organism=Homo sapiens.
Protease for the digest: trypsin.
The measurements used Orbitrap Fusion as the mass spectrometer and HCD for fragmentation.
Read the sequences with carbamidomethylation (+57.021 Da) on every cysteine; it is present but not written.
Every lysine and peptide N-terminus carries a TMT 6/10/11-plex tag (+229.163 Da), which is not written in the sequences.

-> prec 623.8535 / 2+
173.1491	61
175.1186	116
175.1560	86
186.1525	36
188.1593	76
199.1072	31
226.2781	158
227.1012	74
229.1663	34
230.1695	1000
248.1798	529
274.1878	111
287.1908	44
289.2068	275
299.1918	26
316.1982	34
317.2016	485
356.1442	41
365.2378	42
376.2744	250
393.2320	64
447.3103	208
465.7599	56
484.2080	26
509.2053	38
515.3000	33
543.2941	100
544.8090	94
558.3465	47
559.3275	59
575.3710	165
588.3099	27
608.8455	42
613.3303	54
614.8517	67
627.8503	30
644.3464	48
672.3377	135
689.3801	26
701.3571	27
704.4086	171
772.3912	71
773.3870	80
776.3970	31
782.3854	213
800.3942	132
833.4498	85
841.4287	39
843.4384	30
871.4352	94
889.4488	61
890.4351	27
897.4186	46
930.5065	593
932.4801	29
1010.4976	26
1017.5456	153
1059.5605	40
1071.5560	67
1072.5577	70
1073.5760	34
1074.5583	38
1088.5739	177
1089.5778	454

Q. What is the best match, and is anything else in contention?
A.
1) SPEEQAK 99%

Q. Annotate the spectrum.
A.
199.1072,int(PE-CO)
227.1012,int(PE)
230.1695,whole tag
289.2068,a1+
317.2016,b1+
356.1442,int(PEE)
376.2744,y1+
447.3103,y2+
465.7599,y6++
515.3000,a3+
543.2941,b3+
558.3465,y3-NH3+
575.3710,y3+
614.8517,p-H2O++
644.3464,a4+
672.3377,b4+
704.4086,y4+
782.3854,b5-H2O+
800.3942,b5+
833.4498,y5+
843.4384,a6+
871.4352,b6+
930.5065,y6+

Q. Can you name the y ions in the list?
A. y1, y2, y3, y4, y5 and y6.